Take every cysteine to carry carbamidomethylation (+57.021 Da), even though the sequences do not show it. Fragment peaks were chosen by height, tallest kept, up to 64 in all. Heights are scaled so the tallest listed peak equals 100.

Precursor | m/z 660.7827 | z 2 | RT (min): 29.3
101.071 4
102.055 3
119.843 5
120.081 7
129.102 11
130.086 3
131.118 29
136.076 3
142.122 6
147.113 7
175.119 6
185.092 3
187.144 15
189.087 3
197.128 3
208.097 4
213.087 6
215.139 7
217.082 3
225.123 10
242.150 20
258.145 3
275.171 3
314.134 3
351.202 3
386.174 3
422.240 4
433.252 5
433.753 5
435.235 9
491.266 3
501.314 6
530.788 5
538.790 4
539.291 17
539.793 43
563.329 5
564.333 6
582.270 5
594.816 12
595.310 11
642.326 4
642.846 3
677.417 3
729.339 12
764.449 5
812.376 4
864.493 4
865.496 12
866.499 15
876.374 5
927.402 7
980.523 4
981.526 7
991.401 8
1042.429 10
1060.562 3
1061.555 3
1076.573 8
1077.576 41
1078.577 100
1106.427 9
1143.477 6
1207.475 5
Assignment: ITDN[Deamidated]M[Oxidation]FCAGFK, 99%
Formula: C57H85N13O19S2
Mass error: -1.3 ppm
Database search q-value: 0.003
Protein match: Prothrombin (F2, P19221)
Protein positions: 541-551
Precursor neutral mass: 1319.551 Da
Peaks accounted for:
101.071 4 ?
102.055 3 ?
119.843 5 ?
120.081 7 imm F
129.102 11 y1-H2O
130.086 3 y1-NH3
131.118 29 ?
136.076 3 ?
142.122 6 ?
147.113 7 y1
175.119 6 ?
185.092 3 ?
187.144 15 a2
189.087 3 ?
197.128 3 b2-H2O
208.097 4 ?
213.087 6 ?
215.139 7 b2
217.082 3 ?
225.123 10 ?
242.150 20 ?
258.145 3 ?
275.171 3 ?
314.134 3 ?
351.202 3 y3
386.174 3 ?
422.240 4 y4
433.252 5 ?
433.753 5 ?
435.235 9 ?
491.266 3 ?
501.314 6 ?
530.788 5 ?
538.790 4 ?
539.291 17 ?
539.793 43 ?
563.329 5 ?
564.333 6 ?
582.270 5 y5
594.816 12 ?
595.310 11 ?
642.326 4 ?
642.846 3 ?
677.417 3 ?
729.339 12 y6
764.449 5 ?
812.376 4 y7-CH4SO
864.493 4 ?
865.496 12 ?
866.499 15 ?
876.374 5 y7
927.402 7 y8-CH4SO
980.523 4 ?
981.526 7 ?
991.401 8 y8
1042.429 10 y9-CH4SO
1060.562 3 ?
1061.555 3 ?
1076.573 8 ?
1077.576 41 ?
1078.577 100 ?
1106.427 9 y9
1143.477 6 y10-CH4SO
1207.475 5 y10

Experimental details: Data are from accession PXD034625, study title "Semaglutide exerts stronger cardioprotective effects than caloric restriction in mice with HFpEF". Sample: Mus musculus. Sample conditions: material: blood plasma. Protease for the digest: trypsin. The fragments were produced by HCD.